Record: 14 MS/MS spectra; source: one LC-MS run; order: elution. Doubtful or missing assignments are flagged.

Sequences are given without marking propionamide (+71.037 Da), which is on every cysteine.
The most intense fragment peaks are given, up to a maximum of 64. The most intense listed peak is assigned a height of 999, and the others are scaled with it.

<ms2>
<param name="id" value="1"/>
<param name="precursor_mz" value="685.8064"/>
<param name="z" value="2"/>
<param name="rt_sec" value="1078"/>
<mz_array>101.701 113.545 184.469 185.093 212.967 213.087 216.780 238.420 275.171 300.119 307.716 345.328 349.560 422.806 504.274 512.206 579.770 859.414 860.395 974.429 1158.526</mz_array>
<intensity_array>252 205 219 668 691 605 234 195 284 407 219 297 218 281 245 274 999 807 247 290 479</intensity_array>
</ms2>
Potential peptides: not identified

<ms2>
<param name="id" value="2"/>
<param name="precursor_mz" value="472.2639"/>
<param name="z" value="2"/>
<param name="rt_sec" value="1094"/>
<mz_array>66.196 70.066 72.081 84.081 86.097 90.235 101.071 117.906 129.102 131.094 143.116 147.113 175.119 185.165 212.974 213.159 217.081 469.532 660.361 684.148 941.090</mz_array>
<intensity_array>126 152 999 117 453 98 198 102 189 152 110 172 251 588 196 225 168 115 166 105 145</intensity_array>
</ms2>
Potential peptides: no peptide assigned

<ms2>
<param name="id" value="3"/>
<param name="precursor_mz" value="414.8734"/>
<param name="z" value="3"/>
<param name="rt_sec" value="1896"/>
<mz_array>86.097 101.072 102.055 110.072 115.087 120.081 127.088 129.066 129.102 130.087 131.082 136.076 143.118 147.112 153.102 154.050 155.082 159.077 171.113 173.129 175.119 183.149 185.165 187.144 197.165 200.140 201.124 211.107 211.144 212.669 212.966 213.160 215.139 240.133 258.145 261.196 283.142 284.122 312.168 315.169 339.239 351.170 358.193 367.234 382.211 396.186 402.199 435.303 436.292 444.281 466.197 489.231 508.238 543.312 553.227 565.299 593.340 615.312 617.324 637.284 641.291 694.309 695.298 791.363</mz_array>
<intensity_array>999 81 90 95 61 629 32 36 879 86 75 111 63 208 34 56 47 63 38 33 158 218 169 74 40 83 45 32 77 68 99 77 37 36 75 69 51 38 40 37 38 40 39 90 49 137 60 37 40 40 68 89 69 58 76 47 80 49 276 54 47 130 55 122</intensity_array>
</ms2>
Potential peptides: no reliable match

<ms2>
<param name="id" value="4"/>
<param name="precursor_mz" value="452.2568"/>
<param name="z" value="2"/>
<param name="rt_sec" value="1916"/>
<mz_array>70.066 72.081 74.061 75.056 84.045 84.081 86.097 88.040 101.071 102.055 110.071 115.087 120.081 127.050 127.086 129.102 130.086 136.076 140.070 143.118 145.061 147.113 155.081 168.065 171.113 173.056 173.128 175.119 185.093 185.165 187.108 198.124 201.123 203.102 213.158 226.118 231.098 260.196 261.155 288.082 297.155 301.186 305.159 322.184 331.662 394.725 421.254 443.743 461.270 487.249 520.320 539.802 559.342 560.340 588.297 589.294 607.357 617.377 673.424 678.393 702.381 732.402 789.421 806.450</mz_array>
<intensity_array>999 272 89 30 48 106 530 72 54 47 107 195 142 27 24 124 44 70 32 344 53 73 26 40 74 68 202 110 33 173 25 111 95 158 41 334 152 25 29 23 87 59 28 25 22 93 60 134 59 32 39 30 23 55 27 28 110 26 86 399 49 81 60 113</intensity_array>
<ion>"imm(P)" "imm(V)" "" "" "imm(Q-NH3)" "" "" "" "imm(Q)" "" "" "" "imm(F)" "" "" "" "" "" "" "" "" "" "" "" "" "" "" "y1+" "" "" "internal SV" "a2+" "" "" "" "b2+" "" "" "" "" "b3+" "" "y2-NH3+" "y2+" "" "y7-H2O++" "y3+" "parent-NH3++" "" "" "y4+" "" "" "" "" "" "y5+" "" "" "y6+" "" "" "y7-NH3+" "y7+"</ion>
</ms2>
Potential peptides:
- PQASVVFR | strong
Modifications: none | Molecular formula: C41H66N12O11

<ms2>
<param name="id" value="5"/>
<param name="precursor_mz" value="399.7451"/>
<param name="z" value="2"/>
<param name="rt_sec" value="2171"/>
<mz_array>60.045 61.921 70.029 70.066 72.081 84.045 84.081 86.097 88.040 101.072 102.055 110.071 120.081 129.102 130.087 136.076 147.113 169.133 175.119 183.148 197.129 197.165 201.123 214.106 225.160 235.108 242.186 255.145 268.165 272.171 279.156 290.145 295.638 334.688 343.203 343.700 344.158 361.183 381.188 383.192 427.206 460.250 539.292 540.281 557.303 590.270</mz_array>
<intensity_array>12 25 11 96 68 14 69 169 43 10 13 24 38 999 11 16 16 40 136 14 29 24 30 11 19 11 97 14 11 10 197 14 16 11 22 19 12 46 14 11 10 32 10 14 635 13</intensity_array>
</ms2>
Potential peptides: not identified

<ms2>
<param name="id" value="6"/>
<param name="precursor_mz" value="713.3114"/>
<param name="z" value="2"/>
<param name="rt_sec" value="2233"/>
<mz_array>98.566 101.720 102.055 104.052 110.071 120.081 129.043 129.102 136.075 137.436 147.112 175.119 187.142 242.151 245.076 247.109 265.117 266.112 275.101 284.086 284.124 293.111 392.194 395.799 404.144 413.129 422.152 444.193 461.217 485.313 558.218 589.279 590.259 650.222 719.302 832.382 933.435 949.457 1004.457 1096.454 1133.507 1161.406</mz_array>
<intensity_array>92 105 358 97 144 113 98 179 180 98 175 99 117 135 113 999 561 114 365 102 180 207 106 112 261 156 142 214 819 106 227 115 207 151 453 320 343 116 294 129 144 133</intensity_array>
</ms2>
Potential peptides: none found

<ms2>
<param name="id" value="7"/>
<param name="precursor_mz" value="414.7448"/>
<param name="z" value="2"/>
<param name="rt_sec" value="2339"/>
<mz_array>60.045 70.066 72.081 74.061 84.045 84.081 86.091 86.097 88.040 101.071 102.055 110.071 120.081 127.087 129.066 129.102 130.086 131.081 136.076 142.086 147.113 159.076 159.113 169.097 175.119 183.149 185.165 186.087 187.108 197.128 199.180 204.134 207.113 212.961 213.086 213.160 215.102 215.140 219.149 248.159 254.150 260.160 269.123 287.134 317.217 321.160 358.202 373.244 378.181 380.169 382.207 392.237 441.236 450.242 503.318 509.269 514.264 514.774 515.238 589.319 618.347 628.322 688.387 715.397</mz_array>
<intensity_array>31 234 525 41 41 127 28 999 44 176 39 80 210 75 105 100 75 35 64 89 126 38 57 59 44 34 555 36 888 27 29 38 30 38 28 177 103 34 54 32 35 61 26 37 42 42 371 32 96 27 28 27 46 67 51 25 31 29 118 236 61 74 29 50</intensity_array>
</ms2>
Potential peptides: not identified

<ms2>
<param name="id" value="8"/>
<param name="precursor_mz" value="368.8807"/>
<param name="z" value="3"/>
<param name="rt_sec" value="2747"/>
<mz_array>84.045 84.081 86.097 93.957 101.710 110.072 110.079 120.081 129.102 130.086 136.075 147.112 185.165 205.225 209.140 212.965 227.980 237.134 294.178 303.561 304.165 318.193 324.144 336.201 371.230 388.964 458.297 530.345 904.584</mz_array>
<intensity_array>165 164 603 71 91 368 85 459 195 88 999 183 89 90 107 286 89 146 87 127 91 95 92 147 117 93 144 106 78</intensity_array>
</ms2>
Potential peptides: unknown

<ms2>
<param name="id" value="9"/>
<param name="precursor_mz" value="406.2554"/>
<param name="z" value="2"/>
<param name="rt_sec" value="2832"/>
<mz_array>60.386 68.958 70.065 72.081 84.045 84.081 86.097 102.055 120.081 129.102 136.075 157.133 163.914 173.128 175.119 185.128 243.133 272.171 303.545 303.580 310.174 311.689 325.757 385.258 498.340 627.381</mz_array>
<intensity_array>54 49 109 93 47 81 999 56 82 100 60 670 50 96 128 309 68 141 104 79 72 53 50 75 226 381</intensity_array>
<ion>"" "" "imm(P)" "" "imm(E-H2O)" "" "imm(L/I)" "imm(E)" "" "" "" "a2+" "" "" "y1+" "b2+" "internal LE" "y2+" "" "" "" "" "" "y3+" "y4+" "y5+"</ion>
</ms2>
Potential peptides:
- ALEIIPR | strong
Modifications: none | Molecular formula: C37H66N10O10 | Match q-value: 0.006

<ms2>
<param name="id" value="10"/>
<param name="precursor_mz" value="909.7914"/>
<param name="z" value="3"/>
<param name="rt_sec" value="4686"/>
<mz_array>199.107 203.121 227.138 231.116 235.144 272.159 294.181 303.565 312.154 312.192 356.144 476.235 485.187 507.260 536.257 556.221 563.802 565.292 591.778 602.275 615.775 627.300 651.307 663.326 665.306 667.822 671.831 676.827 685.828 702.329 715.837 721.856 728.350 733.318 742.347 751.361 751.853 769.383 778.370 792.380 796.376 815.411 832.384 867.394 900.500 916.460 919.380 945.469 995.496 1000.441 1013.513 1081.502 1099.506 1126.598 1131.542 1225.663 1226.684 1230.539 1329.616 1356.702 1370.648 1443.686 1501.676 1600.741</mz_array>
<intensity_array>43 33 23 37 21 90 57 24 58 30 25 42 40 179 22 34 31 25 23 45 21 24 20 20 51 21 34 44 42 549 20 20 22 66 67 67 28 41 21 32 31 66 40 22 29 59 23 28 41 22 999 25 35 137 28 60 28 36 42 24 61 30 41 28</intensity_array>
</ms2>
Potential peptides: not identified

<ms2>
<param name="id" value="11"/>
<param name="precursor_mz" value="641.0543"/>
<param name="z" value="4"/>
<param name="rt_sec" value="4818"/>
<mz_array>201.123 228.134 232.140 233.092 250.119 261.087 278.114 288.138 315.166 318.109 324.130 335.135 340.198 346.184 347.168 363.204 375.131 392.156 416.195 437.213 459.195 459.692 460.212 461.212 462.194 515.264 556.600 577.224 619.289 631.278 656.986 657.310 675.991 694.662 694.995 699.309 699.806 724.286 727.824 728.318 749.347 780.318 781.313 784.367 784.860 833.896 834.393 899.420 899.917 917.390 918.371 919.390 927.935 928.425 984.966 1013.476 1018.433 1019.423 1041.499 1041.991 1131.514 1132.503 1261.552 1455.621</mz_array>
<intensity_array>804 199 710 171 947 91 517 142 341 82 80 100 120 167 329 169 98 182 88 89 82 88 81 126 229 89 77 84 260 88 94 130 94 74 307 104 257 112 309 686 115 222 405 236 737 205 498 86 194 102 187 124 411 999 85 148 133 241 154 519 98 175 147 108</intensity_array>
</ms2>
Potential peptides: not identified
Part of the spectrum fits: SLNYGGIGMVIGHEITHGFDDNGR (4+, m/z 640.56): b2+ 201.123, y2+ 232.140, b3+ 315.166, y3+ 346.184, y4+ 461.212, y8+ 917.390, y9+ 1018.433, y10+ 1131.514

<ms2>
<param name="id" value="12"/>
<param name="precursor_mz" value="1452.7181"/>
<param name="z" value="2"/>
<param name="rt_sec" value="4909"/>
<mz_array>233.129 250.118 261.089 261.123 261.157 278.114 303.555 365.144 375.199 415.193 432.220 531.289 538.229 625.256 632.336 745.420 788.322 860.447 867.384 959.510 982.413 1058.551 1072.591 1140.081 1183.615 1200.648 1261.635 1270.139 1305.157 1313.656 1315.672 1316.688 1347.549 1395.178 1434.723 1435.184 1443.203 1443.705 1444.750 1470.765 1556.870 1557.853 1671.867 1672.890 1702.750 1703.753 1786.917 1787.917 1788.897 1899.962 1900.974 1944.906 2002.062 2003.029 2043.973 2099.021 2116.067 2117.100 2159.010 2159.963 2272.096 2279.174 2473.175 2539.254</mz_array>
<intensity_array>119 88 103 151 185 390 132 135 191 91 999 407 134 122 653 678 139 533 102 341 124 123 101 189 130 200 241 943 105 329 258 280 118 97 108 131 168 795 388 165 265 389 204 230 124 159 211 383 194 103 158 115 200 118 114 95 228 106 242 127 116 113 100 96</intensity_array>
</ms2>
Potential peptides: no peptide assigned

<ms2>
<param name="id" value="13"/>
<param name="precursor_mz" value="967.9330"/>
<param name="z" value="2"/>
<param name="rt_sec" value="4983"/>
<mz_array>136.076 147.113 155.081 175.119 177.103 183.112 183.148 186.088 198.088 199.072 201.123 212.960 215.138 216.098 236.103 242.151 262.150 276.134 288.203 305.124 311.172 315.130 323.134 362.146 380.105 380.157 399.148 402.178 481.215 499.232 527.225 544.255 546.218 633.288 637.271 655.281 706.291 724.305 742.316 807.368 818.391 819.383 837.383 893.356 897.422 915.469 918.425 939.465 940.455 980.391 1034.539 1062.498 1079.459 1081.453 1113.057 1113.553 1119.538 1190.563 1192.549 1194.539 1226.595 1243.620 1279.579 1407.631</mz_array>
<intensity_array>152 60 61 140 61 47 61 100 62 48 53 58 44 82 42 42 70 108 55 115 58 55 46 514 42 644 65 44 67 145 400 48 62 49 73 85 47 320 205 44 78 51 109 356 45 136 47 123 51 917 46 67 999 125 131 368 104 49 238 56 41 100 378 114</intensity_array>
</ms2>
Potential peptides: unassigned

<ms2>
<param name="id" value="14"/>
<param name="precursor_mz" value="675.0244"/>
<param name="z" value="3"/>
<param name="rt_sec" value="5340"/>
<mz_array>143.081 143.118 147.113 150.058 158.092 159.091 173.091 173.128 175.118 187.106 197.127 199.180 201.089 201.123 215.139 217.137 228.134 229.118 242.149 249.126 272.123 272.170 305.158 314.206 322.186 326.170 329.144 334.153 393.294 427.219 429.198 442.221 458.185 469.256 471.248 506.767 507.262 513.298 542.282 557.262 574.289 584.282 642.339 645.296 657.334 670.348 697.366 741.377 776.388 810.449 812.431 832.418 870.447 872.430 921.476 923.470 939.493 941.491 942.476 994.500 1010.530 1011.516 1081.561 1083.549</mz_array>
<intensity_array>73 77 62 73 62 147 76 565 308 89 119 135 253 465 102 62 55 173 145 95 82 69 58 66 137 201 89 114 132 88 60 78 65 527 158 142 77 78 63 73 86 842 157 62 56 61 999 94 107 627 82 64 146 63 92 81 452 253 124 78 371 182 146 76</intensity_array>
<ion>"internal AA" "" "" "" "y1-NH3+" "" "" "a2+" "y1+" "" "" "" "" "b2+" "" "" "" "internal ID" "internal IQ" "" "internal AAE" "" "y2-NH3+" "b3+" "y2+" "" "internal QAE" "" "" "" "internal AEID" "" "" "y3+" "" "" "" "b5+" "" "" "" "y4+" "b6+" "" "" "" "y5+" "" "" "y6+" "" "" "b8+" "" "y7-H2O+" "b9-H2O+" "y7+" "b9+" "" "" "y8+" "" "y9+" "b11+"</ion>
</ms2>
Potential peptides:
- TVIQAEIDAAAELIDFFR via the M+1 peak | strong
Modifications: none | Molecular formula: C92H144N22O29

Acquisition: Organism of origin: Bos taurus. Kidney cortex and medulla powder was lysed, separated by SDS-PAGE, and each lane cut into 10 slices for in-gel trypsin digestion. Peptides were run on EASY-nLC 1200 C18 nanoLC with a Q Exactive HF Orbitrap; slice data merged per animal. The protease here was trypsin. Instrument for these spectra: Q Exactive HF.